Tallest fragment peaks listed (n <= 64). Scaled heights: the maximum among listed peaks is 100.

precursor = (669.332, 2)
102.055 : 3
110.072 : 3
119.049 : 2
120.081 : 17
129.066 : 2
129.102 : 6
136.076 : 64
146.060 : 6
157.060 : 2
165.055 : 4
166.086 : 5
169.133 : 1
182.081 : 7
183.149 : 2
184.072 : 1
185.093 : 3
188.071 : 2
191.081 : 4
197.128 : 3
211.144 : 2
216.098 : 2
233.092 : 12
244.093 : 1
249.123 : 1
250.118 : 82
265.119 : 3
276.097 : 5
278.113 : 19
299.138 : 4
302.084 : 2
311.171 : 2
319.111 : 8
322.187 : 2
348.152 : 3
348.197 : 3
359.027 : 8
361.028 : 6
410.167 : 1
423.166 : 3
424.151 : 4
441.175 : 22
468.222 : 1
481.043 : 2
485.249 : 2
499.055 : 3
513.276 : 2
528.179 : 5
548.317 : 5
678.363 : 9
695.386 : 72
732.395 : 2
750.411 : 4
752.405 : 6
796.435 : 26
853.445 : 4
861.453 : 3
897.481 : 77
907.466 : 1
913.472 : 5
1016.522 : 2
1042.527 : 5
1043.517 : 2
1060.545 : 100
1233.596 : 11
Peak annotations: 120.081 [Imm-F] | 136.076 [Imm-Y] | 166.086 [y1+] | 183.149 [int. PI-CO] | 211.144 [int. PI] | 250.118 [a2+] | 265.119 [int. YT] | 278.113 [b2+] | 322.187 [y2+] | 348.197 [y5++] | 423.166 [b3-H2O+] | 424.151 [b3-NH3+] | 441.175 [b3+] | 468.222 [y3-NH3+] | 485.249 [y3+] | 678.363 [y5-NH3+] | 695.386 [y5+] | 796.435 [y6+] | 897.481 [y7+] | 1042.527 [y8-H2O+] | 1043.517 [y8-NH3+] | 1060.545 [y8+]
Candidate: NYYTTPIYRF (99%)
PTMs: none
Chemical formula: C65H88N14O17
Monoisotopic mass: 1336.6452 Da
Bonds covered: 7 of 9
From protein: Probable splicing factor YJU2B (YJU2B, P13994)
Location: 78-87
Precursor neutral mass: 1336.649 Da

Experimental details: Sample: Homo sapiens. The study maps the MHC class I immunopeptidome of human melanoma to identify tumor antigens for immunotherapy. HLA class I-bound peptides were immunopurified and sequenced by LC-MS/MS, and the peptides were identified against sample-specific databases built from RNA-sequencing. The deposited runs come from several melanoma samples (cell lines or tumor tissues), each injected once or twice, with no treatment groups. Experimental condition: extract: MHC class I immunoprecipitated peptides. No digest: the peptides were measured without adding a protease. The measurements were made on orbitrap.